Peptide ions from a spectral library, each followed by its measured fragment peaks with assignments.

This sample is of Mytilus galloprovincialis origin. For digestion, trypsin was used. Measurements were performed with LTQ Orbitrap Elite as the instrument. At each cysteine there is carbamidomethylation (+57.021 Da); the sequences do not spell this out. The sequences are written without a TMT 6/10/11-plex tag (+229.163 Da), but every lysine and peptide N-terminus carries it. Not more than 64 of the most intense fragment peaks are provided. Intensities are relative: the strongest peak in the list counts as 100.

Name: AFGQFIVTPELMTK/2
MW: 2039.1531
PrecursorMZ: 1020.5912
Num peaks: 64
120.081 4 imm(F)
134.420 4
175.120 7
180.446 4
186.088 7
188.161 7
199.109 5
201.129 4
227.104 12
230.172 76 cleaved tag
248.182 9
253.243 61
253.256 100
257.256 71
259.263 55
259.276 32
261.161 4
261.270 66
273.214 11 a1
301.209 21 b1
328.151 5 int TPE
332.362 4
333.157 15 int FGQ
340.190 6 int PEL
376.278 13 y1
420.283 6 a2
448.277 9 b2
467.141 4
477.325 10 y2
484.880 4
485.767 4
505.301 16 b3
509.207 4
522.327 5
544.644 4
550.576 4
589.125 4
591.273 5
605.365 19 a4
608.367 5 y3
628.156 4
633.359 50 b4
693.006 5
715.630 5
721.455 6 y4
752.428 15 a5
780.426 45 b5
783.528 6
865.513 10 a6
893.516 31 b6
947.542 15 y6
992.577 8 b7
1049.747 5
1192.188 6
1226.523 5
1239.992 6
1482.971 6
1520.497 6
1573.299 6
1583.210 7
1618.389 7
1640.676 7
1759.729 7
1942.855 8
ID confidence: 99%

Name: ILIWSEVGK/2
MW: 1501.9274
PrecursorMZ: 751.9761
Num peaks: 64
110.072 4
120.081 2
136.076 3
141.103 2
159.093 7 imm(W)
173.150 5
175.120 3
183.150 2
186.154 5
188.161 6
199.182 2
201.125 2
227.177 3
229.168 2
230.172 100 cleaved tag
248.182 5
253.243 51
253.256 50
255.250 67
255.262 44
257.257 38
259.263 36
259.276 40
300.172 2
313.245 3
315.261 28 a1
342.253 2
342.272 4
343.256 40 b1
351.314 4
365.240 5
375.271 1
376.277 8 y1
385.152 2
393.236 5
412.314 2
428.345 6 a2
433.300 14 y2
440.310 2
442.326 2
456.341 40 b2
506.319 4
532.368 9 y3
541.430 4 a3
569.425 15 b3
587.378 1
661.411 6 y4
688.427 3
717.470 2
727.509 2 a4
748.444 13 y5
755.501 3 b4
789.414 4
824.519 2 b5-H2O
842.539 4 b5
888.534 2
916.536 4
934.524 18 y6
971.583 4 b6
1047.610 3 y7
1160.694 4 y8
1344.808 1
1345.800 5
1348.828 3
ID confidence: 99%

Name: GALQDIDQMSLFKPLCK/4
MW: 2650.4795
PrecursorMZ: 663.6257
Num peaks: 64
101.070 6 imm(Q)
104.053 7 imm(M)
110.071 5
120.081 6 imm(F)
133.061 5
159.092 7
183.150 5
201.123 11
227.066 5
230.170 91 cleaved tag
241.155 5
244.093 10
253.241 48
253.254 66
255.248 60
255.260 52
257.255 35
259.261 30
259.274 21
261.268 27
330.234 7 a2
330.271 5
353.182 4
358.228 31 b2
376.276 22 y1
386.261 7
409.485 4
471.313 27 b3
473.329 8
492.266 5
515.322 5
536.306 11 y2
572.389 4
575.455 4
599.370 13 b4
605.347 5
618.421 4 int LFK
621.900 6
642.415 4
649.391 6 y3
658.253 5
704.414 4
714.398 100 b5
746.440 53 y4
855.493 6 y10++
879.878 4
942.505 15 b7
943.522 4
1054.636 5
1070.567 8 b8
1094.629 5
1130.077 5
1170.694 8
1248.247 5
1277.488 5
1281.319 5
1367.182 6
1394.568 5
1398.313 5
1482.155 5
1485.087 5
1640.664 6
1739.582 6
1944.459 6
ID confidence: 99%

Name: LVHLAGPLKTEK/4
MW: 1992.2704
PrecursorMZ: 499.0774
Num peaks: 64
110.072 95 imm(H)
120.081 11
136.077 4
155.083 2 int GP
156.124 2
173.150 3
175.120 3
183.150 3
186.154 2
188.161 4
223.157 3
230.172 60 cleaved tag
248.182 46
253.244 46
253.256 54
255.250 58
255.263 52
257.257 46
259.263 41
259.276 31
261.270 48
276.198 7
313.246 4
315.261 12 a1
330.272 2
343.256 43 b1
361.212 4
376.278 24 y1
377.240 4
414.330 13 a2
441.321 2
442.325 100 b2
489.363 7
505.322 6 y2
524.309 4
538.862 4 y5++
551.390 12 a3
579.385 61 b3
600.395 2
606.370 15 y3
617.422 5
625.426 3 int GPLK
638.355 5
711.408 3
739.398 4
770.393 3
805.495 3
808.505 2
838.521 4
840.536 3
926.548 2
963.623 11 y4
995.662 17
1016.634 3
1018.643 3
1072.661 4
1073.655 5
1075.668 7
1143.690 6
1145.699 9
1147.707 3
1173.766 10 y6
1230.789 21 y7
1301.829 20 y8
ID confidence: 99%

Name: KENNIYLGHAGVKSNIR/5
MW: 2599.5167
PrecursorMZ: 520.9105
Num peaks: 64
110.071 42 imm(H)
136.076 25 imm(Y)
167.093 6 int GH-CO
175.119 11 y1
178.061 3
181.108 2 int HA-CO
186.124 2
195.088 7 int GH
200.140 2
209.104 2 int HA
230.170 14 cleaved tag
248.181 14
249.160 3
251.248 17
253.242 16
253.254 16
255.249 16
255.261 14
257.256 17
257.268 14
259.262 14
261.268 15
266.125 2 int GHA
294.218 2 b1++
308.172 3 int LGH
404.244 2 y9+++
458.283 2
472.278 3
489.278 3 y4
528.826 4 y8-NH3++
688.476 2 a2
716.471 7 b2
772.951 2
786.466 2
787.430 2
802.519 6 a3
830.510 22 b3
845.498 3
846.539 2 y5
915.536 2
916.539 8
916.562 39 a4
918.550 2
919.546 5
927.532 2 b4-NH3
944.559 100 b4
1002.624 23 y7
1029.646 53 a5
1056.621 2 b13++
1057.640 51 b5
1073.660 51 y8
1110.609 4
1112.626 4
1175.690 2
1192.709 6 y9-H2O
1210.722 11 y9
1220.706 29 b6
1223.687 2
1225.702 3
1267.743 27 y10
1333.785 8 b7
1380.828 11 y11
1390.807 13 b8
1543.892 4 y12
ID confidence: 90%